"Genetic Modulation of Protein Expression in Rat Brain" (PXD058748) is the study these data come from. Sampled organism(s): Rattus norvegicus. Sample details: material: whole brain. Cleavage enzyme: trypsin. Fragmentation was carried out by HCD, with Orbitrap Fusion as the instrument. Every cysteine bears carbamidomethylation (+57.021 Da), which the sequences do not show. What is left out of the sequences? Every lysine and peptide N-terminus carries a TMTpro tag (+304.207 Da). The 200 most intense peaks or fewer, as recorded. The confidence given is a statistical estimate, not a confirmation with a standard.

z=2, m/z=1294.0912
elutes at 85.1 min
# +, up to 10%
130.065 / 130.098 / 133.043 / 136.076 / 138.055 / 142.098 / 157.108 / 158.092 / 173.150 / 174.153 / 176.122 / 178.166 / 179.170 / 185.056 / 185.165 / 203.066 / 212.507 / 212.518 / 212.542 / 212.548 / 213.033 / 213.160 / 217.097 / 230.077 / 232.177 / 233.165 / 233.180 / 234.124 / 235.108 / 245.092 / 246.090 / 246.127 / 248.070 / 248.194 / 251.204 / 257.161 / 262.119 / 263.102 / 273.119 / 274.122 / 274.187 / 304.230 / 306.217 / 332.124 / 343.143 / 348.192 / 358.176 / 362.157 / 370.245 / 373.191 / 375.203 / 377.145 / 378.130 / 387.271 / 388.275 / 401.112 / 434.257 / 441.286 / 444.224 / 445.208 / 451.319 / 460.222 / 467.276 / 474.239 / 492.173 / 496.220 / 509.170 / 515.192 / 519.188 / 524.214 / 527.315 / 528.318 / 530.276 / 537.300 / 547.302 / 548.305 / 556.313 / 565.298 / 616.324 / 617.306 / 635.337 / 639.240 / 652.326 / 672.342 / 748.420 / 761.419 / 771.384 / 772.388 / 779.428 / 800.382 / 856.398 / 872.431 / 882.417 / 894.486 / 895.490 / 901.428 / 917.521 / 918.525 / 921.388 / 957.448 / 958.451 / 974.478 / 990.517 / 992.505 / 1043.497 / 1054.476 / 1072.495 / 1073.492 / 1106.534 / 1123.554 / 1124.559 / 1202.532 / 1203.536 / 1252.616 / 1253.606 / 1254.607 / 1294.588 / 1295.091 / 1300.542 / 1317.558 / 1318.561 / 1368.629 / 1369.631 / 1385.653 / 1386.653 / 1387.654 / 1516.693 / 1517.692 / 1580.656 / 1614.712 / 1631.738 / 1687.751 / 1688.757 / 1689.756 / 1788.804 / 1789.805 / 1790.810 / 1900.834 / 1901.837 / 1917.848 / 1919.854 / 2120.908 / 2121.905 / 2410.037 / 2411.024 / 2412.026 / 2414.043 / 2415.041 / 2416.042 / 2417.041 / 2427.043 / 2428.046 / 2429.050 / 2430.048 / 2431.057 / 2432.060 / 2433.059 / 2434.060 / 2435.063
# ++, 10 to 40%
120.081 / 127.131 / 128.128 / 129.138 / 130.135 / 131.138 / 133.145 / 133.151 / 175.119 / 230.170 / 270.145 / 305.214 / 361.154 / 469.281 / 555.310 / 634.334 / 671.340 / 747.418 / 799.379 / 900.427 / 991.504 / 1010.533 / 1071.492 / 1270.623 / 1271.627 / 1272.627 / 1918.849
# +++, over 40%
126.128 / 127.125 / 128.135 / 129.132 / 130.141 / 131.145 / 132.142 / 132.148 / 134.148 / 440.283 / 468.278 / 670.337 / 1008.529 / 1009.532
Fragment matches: y1 (175.119) | y2 (274.187) | y3 (387.271) | y4 (547.302) | y5 (634.334) | y6 (747.418) | y7 (894.486) | y8 (1008.529) | y9 (1123.554) | y10 (1270.623) | y11 (1385.653) | y12 (1516.693) | y14 (1687.751) | y15 (1788.804) | y16 (1917.848) | b1 (468.278) | b2 (555.310) | b3 (670.337) | b4 (799.379) | b5 (900.427) | b6 (957.448) | b7 (1071.492) | b8 (1202.532) | b9 (1317.558) | y1-18 (157.108) | y1-17 (158.092) | y2-17 (257.161) | y3-17 (370.245) | y4-17 (530.276) | y5-18 (616.324) | y5-17 (617.306) | y8-18 (990.517) | y8-17 (991.504) | y9-17 (1106.534) | y10-18 (1252.616) | y10-17 (1253.606) | y11-17 (1368.629) | y16-17 (1900.834) | b2-18 (537.300) | b3-18 (652.326) | b5-18 (882.417) | b9-17 (1300.542) | a1 (440.283) | a2 (527.315) | a4 (771.384) | a5 (872.431) | a7 (1043.497) | int SD-18 (185.056) | int LV-28 (185.165) | int SD (203.066) | int LV (213.160) | int DN (230.077) | int NF-28 (234.124) | int DF-28 (235.108) | int NM (246.090) | int CL-28 (246.127) | int SC (248.070) | int NF (262.119) | int DF (263.102) | int TGN (273.119) | int CL (274.122) | int ISC-18 (343.143) | int FIS (348.192) | int ISC (361.154) | int CLV (373.191) | int NFI (375.203) | int FDN (377.145) | int DFD (378.130) | int SCLV (460.222) | int ISCL (474.239) | int DFDN (492.173) | int MDFD (509.170) | int FDNF (524.214) | imm F (120.081) | imm C(cam) (133.043) | imm Y (136.076) | tag ion (305.214) | tag reporter (126.128) | tag reporter (127.125) | tag reporter (127.131) | tag reporter (128.128) | tag reporter (128.135) | tag reporter (129.132) | tag reporter (129.138) | tag reporter (130.135) | tag reporter (130.141) | tag reporter (131.138) | tag reporter (131.145) | tag reporter (132.142) | tag reporter (132.148) | tag reporter (133.145) | tag reporter (133.151) | tag reporter (134.148) | y1 iso1 (176.122) | tag ion iso1 (306.217) | int ISC iso1 (362.157) | y3 iso1 (388.275) | a1 iso1 (441.286) | b1 iso1 (469.281) | a2 iso1 (528.318) | y4 iso1 (548.305) | b2 iso1 (556.313) | y5 iso1 (635.337) | b3 iso1 (671.340) | b3 iso2 (672.342) | y6 iso1 (748.420) | a4 iso1 (772.388) | b4 iso1 (800.382) | y7 iso1 (895.490) | b5 iso1 (901.428) | b6 iso1 (958.451) | y8-17 iso1 (992.505) | y8 iso1 (1009.532) | y8 iso2 (1010.533) | b7 iso1 (1072.495) | b7 iso2 (1073.492) | y9 iso1 (1124.559) | b8 iso1 (1203.536) | y10-17 iso1 (1254.607) | y10 iso1 (1271.627) | y10 iso2 (1272.627) | b9 iso1 (1318.561) | y11-17 iso1 (1369.631) | y11 iso1 (1386.653) | y11 iso2 (1387.654) | y12 iso1 (1517.692) | y16-17 iso1 (1901.837)
Likeliest peptide: YSDETGNMDFDNFISCLVR
Match confidence: confident
PTMs: only the fixed ones
Calculated monoisotopic mass: 2586.1691 Da
Precursor mass error: -0.5 ppm
Matched intensity: 88%
Cleavages seen: 18 of 18
Order taken from the database: none